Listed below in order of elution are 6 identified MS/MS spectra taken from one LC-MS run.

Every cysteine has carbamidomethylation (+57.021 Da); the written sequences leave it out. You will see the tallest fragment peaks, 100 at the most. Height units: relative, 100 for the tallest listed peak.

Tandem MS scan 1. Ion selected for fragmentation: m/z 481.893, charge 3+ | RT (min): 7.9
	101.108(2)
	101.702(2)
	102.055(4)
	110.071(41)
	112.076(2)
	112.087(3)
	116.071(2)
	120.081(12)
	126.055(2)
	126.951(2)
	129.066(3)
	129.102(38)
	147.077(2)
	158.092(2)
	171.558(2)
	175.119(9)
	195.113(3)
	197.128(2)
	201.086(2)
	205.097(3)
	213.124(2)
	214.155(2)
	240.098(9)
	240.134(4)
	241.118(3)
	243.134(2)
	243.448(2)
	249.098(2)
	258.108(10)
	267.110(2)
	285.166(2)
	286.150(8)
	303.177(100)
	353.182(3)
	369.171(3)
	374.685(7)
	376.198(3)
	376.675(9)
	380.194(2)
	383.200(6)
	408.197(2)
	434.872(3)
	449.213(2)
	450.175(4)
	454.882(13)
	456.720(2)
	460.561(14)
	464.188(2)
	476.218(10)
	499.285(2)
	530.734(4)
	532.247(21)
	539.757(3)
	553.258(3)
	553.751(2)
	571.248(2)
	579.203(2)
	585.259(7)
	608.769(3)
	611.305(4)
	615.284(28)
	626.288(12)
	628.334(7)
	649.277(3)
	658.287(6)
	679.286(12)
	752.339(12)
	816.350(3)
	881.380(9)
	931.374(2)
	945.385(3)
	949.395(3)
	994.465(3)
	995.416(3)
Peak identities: 175.119 y1 +R; 303.177 y2 +Q; 532.247 y4 +ND; 679.286 y5 +M[Oxidation]; 816.350 y6 +H; 945.385 y7 +E; 658.287 y10^2+ +EQL; 499.285 b4; 628.334 b5 +E; 383.200 b6^2+ +H; 456.720 b7^2+ +M[Oxidation]; 571.248 b9^2+ +ND; 158.092 y1-17; 285.166 y2-18; 286.150 y2-17; 615.284 y5-64; 752.339 y6-64; 464.188 y7-18^2+; 994.465 y8-64; 585.259 y9-17^2+; 626.288 y10-64^2+; 649.277 y10-18^2+; 240.134 b2-18; 241.118 b2-17; 369.171 b3-17; 611.305 b5-17; 374.685 b6-17^2+; 101.108 a1; 460.561 prec-64^3+; 476.218 prec-17^3+; 240.098 int. EQ-18; 243.134 int. LE; 249.098 int. EH-18; 258.108 int. EQ; 267.110 int. EH; 380.194 int. LEH; 102.055 E immonium; 110.071 H immonium; 112.087 R-17 immonium
Interpretation: KEQLEHM[Oxidation]NDQR
Confidence: confident

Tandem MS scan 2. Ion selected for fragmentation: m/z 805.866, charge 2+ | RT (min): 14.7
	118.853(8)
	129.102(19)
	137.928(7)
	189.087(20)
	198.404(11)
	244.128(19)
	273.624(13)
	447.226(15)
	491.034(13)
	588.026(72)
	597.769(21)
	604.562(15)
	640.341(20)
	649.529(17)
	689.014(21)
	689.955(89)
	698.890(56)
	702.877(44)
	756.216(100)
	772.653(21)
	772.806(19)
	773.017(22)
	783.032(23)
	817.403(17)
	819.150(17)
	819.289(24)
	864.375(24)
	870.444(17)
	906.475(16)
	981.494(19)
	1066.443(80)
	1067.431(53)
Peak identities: 447.226 y4; 864.375 y8; 1066.443 y10 +SD; 597.769 y11^2+ +K; 189.087 b2 +TS
Interpretation: TSIDKSDTSNDANSR
Confidence: probable

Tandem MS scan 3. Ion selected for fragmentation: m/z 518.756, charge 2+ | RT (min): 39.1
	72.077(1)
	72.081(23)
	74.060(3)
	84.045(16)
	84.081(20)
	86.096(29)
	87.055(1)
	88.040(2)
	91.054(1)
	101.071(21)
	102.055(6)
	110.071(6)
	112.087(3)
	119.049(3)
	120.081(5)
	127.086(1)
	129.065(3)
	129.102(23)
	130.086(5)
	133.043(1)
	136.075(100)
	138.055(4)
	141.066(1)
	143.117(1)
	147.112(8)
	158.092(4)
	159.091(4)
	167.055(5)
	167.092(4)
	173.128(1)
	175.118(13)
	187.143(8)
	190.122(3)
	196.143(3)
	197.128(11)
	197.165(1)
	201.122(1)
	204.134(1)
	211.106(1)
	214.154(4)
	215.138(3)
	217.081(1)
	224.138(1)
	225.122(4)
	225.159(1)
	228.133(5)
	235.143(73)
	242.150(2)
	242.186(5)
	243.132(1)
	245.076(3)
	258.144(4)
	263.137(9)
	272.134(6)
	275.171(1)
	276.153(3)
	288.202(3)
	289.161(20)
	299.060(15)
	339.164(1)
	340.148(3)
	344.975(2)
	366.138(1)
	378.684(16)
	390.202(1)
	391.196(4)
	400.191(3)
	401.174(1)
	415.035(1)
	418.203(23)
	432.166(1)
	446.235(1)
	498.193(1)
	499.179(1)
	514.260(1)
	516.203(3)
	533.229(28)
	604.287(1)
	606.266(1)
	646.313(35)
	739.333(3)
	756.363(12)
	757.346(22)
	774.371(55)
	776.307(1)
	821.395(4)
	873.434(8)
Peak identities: 175.118 y1 +R; 289.161 y2 +N; 418.203 y3 +E; 533.229 y4 +D; 646.313 y5 +L; 774.371 y6 +Q; 873.434 y7 +V; 263.137 b2 +YV; 391.196 b3 +Q; 158.092 y1-17; 272.134 y2-17; 400.191 y3-18; 401.174 y3-17; 516.203 y4-17; 756.363 y6-18; 757.346 y6-17; 378.684 y6-18^2+; 235.143 a2; 214.154 int. QL-28; 217.081 int. DE-28; 228.133 int. VQ; 242.150 int. QL; 245.076 int. DE; 72.081 V immonium; 84.045 E-18 immonium; 86.096 L/I immonium; 87.055 N immonium; 88.040 D immonium; 101.071 Q immonium; 102.055 E immonium; 112.087 R-17 immonium; 136.075 Y immonium
Interpretation: YVQLDENR
Confidence: confident

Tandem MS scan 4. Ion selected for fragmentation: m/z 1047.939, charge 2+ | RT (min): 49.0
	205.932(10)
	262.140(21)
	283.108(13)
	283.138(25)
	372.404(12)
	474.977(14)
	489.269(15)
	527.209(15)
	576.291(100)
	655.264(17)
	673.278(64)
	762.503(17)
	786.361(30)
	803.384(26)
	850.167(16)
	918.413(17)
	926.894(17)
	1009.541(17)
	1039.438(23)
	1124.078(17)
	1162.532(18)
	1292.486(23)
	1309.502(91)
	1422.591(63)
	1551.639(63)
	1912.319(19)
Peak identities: 262.140 y2 +DK; 489.269 y4 +NL; 803.384 y7 +EGQ; 918.413 y8 +D; 1309.502 y11 +CCA; 655.264 y11^2+; 1422.591 y12 +I; 1551.639 y13 +E; 673.278 b6; 786.361 b7 +I; 1292.486 b11; 527.209 b5-17; 1039.438 prec-17^2+
Interpretation: DENGKEICCADEGQNLDK
Confidence: probable

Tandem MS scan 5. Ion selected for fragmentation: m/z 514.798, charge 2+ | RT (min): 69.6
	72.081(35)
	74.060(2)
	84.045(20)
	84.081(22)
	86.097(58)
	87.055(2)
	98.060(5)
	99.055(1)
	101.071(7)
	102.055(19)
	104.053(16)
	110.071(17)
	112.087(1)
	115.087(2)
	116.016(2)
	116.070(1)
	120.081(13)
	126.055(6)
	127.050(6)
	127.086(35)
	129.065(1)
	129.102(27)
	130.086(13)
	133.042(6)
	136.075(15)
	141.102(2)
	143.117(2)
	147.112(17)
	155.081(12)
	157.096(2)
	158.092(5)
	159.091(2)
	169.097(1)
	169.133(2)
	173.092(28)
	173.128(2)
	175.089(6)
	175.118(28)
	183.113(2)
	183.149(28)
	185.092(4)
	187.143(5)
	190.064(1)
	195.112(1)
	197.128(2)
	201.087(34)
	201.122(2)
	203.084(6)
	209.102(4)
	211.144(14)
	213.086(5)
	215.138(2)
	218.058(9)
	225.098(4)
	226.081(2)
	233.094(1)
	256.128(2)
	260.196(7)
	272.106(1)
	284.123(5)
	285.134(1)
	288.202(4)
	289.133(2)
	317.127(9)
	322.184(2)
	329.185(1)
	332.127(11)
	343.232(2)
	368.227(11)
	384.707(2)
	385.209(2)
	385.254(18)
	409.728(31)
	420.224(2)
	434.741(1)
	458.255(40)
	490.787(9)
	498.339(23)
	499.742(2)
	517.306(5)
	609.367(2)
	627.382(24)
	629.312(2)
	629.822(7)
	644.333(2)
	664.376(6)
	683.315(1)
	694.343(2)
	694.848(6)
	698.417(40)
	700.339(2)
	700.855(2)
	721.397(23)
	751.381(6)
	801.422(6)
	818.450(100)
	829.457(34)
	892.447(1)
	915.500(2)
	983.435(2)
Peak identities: 175.118 y1 +R; 288.202 y2 +L; 517.306 y4 +TQ; 664.376 y5 +F; 721.397 y6 +G; 818.450 y7 +P; 409.728 y7^2+; 915.500 y8 +P; 458.255 y8^2+; 211.144 b2 +LP; 158.092 y1-17; 801.422 y7-17; 183.149 a2; 74.060 T immonium; 84.045 Q-17 immonium; 86.097 L/I immonium; 101.071 Q immonium; 112.087 R-17 immonium; 120.081 F immonium
Interpretation: LPPGFTQLR
Confidence: confident
Likely interfering peptide: AEMAEIPLR/2 at m/z 515.27, with 201.087 b2; 332.127 b3; 385.254 y3; 498.339 y4; 627.382 y5; 698.417 y6; 829.457 y7

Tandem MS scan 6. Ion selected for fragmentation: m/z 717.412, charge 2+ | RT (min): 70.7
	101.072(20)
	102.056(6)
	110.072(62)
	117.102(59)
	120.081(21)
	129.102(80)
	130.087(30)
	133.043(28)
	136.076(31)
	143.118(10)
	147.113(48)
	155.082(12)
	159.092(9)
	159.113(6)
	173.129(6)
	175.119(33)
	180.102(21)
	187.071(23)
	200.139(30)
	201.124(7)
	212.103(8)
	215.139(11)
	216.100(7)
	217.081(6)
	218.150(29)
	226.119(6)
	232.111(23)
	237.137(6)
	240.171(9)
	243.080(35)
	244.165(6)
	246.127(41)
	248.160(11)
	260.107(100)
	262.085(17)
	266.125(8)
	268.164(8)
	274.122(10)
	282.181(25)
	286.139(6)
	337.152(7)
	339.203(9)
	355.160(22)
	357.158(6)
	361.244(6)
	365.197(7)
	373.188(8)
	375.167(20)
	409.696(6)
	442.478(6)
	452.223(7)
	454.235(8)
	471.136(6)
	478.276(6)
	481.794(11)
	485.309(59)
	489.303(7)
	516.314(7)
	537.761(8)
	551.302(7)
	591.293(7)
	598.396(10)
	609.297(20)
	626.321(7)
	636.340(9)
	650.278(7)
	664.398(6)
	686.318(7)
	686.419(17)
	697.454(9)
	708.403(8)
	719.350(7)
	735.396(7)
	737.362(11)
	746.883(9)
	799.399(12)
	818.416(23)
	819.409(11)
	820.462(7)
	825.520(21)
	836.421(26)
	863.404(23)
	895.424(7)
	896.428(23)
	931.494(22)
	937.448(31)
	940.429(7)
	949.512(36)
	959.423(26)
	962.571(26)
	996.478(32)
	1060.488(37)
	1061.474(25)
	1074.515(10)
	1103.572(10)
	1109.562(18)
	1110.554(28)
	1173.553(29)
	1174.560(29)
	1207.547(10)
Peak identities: 147.113 y1 +K; 218.150 y2 +A; 485.309 y5 +PGI; 598.396 y6 +L; 697.454 y7 +V; 825.520 y8 +Q; 962.571 y9 +H; 481.794 y9^2+; 187.071 b2 +EG; 286.139 b3 +V; 609.297 b6 +SVH; 737.362 b7 +Q; 836.421 b8 +V; 949.512 b9 +L; 1103.572 b11 +PG; 129.102 y1-18; 130.087 y1-17; 200.139 y2-18; 201.124 y2-17; 355.160 b4-18; 454.235 b5-18; 591.293 b6-18; 719.350 b7-18; 818.416 b8-18; 819.409 b8-17; 931.494 b9-18; 102.056 a1; 708.403 prec-18^2+; 268.164 int. LPG; 339.203 int. PGIA; 452.223 int. SVHQ; 478.276 int. HQVL; 101.072 Q immonium; 110.072 H immonium
Interpretation: EGVSVHQVLPGIAK
Confidence: confident

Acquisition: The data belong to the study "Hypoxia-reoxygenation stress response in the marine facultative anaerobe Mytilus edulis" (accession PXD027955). The analysed material came from Mytilus edulis. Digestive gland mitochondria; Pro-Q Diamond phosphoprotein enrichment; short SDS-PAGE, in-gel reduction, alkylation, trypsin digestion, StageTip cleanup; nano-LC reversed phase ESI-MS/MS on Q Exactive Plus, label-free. The sample: material: digestive gland mitochondria; extract: phosphoprotein enrichment; treatment: normoxic control. Proteolysis: trypsin.